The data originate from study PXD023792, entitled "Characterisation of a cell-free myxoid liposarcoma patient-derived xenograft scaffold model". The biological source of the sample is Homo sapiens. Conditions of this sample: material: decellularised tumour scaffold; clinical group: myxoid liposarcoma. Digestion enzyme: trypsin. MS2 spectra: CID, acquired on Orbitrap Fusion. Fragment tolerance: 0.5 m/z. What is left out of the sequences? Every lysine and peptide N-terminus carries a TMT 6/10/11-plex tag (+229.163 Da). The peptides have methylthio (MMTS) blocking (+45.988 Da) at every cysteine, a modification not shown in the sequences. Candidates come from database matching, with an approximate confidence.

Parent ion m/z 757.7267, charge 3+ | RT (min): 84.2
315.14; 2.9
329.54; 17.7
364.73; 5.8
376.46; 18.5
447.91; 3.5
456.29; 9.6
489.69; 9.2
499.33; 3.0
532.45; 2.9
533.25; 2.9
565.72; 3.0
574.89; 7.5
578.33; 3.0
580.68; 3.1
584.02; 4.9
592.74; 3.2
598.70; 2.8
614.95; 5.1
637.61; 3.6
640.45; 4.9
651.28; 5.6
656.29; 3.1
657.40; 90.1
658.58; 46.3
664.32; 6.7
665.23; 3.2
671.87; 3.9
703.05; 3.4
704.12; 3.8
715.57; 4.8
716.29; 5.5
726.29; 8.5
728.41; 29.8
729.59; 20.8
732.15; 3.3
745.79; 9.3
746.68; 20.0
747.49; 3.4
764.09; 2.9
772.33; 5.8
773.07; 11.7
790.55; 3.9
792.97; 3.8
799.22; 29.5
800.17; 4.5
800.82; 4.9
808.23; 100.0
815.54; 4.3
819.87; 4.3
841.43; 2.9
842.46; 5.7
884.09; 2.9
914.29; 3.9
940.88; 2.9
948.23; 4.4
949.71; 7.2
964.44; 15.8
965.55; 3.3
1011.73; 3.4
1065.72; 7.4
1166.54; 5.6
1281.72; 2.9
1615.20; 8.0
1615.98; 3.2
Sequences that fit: {"IISNASCTTN[Deamidated]CLAPLAK": "35%", "IISN[Deamidated]ASCTTNCLAPLAK": "10%"}
Localization is not certain.
Neutral mass: 2270.158 Da
Peak labels, taking the likeliest candidate:
315.14 a1
329.54 y4^2 or b4^2
456.29 b2
533.25 b8^2
574.89 b9-18^2
657.40 y4 or b4
728.41 y5 or b5
808.23 y13^2 or b13^2
815.54 b6
841.43 y6
964.44 b7
965.55 b7 13C
1166.54 b9